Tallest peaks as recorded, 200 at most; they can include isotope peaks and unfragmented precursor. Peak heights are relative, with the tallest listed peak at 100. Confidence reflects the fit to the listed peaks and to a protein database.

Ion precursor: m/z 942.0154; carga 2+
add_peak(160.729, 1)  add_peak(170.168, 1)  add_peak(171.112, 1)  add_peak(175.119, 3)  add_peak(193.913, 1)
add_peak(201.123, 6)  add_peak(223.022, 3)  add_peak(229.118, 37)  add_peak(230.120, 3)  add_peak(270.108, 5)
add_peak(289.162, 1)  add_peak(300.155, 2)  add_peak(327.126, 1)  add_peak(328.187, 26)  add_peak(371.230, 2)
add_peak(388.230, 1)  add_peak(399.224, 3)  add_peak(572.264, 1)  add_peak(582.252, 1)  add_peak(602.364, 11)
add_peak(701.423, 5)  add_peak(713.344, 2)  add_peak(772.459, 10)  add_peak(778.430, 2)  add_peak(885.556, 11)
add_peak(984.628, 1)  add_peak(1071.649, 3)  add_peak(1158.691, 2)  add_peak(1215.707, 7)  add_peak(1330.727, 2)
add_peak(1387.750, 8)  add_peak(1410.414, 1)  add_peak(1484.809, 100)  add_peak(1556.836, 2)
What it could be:
1. VEVAPGDGSSVLAVTLVNR: high
Precursor mass error: +0.1 ppm
Intensity explained: 94%
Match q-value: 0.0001
Order not fixed by the main ion series: V1-E2, T15-L16
Explained peaks: 1484.809 y15 | 229.118 b2 | 328.187 b3 | 885.556 y8 | 602.364 y5 | 772.459 y7 | 1387.750 y14 | 1215.707 y12 | 201.123 a2 | 270.108 int(PGD) | 701.423 y6 | 399.224 b4 | 230.120 b2 13C | 175.119 y1 | 1071.649 y10 | 1158.691 y11 | 371.230 a4 | 778.430 y16++ | 1330.727 y13 | 300.155 int(EVA) | 289.162 y2 | 388.230 y3 | 984.628 y9 | 171.112 int(VA)

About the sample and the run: Sample source (organism): Nitrososphaera viennensis EN76. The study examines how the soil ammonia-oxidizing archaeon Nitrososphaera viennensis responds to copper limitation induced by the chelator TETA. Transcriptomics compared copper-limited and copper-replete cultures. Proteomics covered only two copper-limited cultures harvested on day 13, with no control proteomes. Sample details: strain: EN76; material: cells; treatment: copper limitation (TETA chelator); time: 13 days; extract: TRIzol protein extract. The digesting enzyme was trypsin. For these measurements the instrument was Q Exactive Plus. Peaks come from MaxQuant's processed lists, in which most multiply charged fragments are given as 1+.